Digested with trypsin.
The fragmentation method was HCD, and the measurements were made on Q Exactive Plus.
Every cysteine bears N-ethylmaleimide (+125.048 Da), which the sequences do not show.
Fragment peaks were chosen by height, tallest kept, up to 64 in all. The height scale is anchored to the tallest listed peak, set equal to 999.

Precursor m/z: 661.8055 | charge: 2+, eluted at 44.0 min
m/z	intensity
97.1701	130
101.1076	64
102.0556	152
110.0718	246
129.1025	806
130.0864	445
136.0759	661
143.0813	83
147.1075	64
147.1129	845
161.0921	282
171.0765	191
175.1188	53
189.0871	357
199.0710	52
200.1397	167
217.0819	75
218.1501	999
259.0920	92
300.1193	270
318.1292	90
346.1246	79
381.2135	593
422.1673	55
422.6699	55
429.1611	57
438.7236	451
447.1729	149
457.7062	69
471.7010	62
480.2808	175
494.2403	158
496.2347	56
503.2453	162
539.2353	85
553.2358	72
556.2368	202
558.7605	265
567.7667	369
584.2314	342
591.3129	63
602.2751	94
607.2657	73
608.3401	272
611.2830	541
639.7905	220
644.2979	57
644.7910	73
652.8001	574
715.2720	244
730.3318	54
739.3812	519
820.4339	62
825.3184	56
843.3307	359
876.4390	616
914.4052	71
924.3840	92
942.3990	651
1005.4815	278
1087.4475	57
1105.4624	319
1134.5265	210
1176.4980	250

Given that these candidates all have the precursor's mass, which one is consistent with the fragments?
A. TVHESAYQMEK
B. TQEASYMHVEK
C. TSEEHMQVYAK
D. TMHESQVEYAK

It is C, TSEEHMQVYAK. Matches (b and y ions) = 3 for A, 3 for B, 25 for C and 9 for D.

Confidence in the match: 99%
Matched peaks:
101.11: K immonium
102.06: E immonium
110.07: H immonium
129.10: y1-18
130.09: y1-17
136.08: Y immonium
147.11: y1
161.09: a2
171.08: b2-18
189.09: b2
199.07: int. SE-18
200.14: y2-18
217.08: int. SE
218.15: y2
259.09: int. EE
300.12: b3-18
318.13: b3
346.12: int. SEE
381.21: y3
422.17: b7^2
422.67: b7^2 isotope
429.16: b4-18
438.72: y7^2
447.17: b4
471.70: b8^2
480.28: y4
494.24: y8-18^2
496.23: int. HMQV
503.25: y8^2
553.24: b9^2
556.24: a5
558.76: y9-18^2
567.77: y9^2
584.23: b5
591.31: y5-17
602.28: y10-18^2
608.34: y5
611.28: y10^2
652.80: parent-18^2
715.27: b6
739.38: y6
825.32: b7-18
843.33: b7
876.44: y7
914.41: a8
924.38: b8-18
942.40: b8
1005.48: y8
1087.45: b9-18
1105.46: b9
1134.53: y9
1176.50: b10